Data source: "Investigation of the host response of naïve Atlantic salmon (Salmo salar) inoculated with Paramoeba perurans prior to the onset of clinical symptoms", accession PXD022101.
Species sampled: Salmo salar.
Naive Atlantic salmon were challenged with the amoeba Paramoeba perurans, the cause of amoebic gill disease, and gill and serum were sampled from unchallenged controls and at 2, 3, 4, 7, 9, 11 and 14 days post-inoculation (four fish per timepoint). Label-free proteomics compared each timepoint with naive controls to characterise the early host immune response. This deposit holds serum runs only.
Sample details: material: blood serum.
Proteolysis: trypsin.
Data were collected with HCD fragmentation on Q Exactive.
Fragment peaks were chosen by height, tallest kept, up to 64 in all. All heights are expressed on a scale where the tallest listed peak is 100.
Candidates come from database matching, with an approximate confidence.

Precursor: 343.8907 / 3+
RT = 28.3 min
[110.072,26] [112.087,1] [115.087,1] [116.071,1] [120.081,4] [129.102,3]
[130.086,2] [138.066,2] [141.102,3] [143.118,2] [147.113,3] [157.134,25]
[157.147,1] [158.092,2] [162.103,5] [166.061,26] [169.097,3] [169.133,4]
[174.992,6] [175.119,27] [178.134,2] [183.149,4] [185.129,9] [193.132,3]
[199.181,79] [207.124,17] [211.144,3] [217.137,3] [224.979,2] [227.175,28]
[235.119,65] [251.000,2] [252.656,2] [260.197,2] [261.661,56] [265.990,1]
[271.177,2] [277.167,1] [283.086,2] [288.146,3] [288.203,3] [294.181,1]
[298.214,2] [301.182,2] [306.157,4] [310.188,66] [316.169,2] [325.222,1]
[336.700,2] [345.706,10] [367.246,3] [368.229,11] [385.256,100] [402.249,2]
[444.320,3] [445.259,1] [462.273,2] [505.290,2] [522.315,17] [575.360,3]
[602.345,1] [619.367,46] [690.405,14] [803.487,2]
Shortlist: {"LLLAPHPLR": "99%"}
Elemental formula: C49H84N14O10; Precursor mass error: +0.8 ppm; Share of listed intensity explained: 87%; Cleavages seen: 7 of 8; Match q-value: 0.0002; Protein's organism: Salmo salar; Order not fixed by the main ion series: none
Annotated peaks: {"110.072": "immonium H", "112.087": "immonium R-NH3", "141.102": "int(AP-CO)", "157.134": "int(LA-CO)", "158.092": "y1-NH3", "169.097": "int(AP)", "175.119": "y1", "183.149": "int(PL-CO)", "185.129": "int(LA)", "193.132": "y3 2+", "199.181": "a2", "207.124": "int(PH-CO)", "211.144": "int(PL)", "227.175": "b2", "235.119": "int(PH)", "261.661": "y4 2+", "271.177": "y2-NH3", "288.203": "y2", "298.214": "int(LLA)", "306.157": "int(APH)", "310.188": "y5 2+", "345.706": "y6 2+", "367.246": "y3-H2O", "368.229": "y3-NH3", "385.256": "y3", "402.249": "y7 2+", "445.259": "int(PHPL)", "505.290": "y4-NH3", "522.315": "y4", "602.345": "y5-NH3", "619.367": "y5", "690.405": "y6", "803.487": "y7"}